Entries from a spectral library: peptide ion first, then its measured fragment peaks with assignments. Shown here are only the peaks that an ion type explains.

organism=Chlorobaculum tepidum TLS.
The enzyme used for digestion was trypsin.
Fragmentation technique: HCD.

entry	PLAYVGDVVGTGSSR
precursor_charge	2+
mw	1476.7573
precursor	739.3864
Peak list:
[183.149,548] <a2>
[199.144,123] <int VV>
[211.144,573] <b2>
[235.108,67] <int AY>
[272.123,60] <int VGD>
[282.181,579] <b3>
[371.190,50] <int VGDV>
[417.250,252] <a4>
[445.244,219] <b4>
[544.314,77] <b5>
[547.249,59] <y6-17>
[564.274,189] <y6>
[663.344,158] <y7>
[762.411,342] <y8>
[877.436,165] <y9>
[934.458,999] <y10>
[1033.526,583] <y11>
[1196.591,399] <y12>
[1267.627,622] <y13>
[1380.707,89] <y14>
$$$$
Confidence in the match: high

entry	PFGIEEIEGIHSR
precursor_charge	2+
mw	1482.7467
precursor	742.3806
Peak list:
[187.071,37] <int EG>
[205.097,40] <int FG>
[215.139,41] <int IE-28>
[217.133,788] <a2>
[243.134,71] <int IE>
[245.128,323] <b2>
[259.092,47] <int EE>
[262.151,113] <y2>
[300.154,46] <int GIE>
[302.150,788] <b3>
[382.183,89] <y3-17>
[387.239,316] <a4>
[399.209,135] <y3>
[415.234,81] <b4>
[429.198,32] <int GIEE>
[516.282,41] <a5>
[526.265,42] <b5-18>
[544.277,64] <b5>
[552.290,48] <y5-17>
[569.315,433] <y5>
[673.320,86] <b6>
[681.335,30] <y6-17>
[693.857,43] <y12^2>
[698.358,395] <y6>
[811.441,429] <y7>
[922.469,76] <y8-18>
[940.484,535] <y8>
[1051.514,162] <y9-18>
[1052.499,94] <y9-17>
[1069.526,999] <y9>
[1182.608,169] <y10>
[1221.620,47] <y11-18>
[1222.609,91] <b11>
[1239.631,889] <y11>
[1386.699,352] <y12>
$$$$
Confidence in the match: high

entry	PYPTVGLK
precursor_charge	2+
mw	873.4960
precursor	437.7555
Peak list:
[181.097,111] <int PT-18>
[199.108,109] <int PT>
[201.123,19] <int TV>
[233.128,999] <a2>
[242.186,19] <y2-18>
[258.145,47] <int TVG>
[260.197,59] <y2>
[261.123,113] <b2>
[270.181,23] <int VGL>
[280.166,73] <int PTV-18>
[298.176,38] <int PTV>
[307.697,53] <y6^2>
[317.219,244] <y3>
[344.160,18] <int YPT-18>
[355.198,177] <int PTVG>
[362.172,12] <int YPT>
[371.229,12] <int TVGL>
[416.287,193] <y4>
[468.281,60] <int PTVGL>
[499.323,26] <y5-18>
[517.334,129] <y5>
[596.377,65] <y6-18>
[614.387,654] <y6>
[777.450,97] <y7>
$$$$
Confidence in the match: high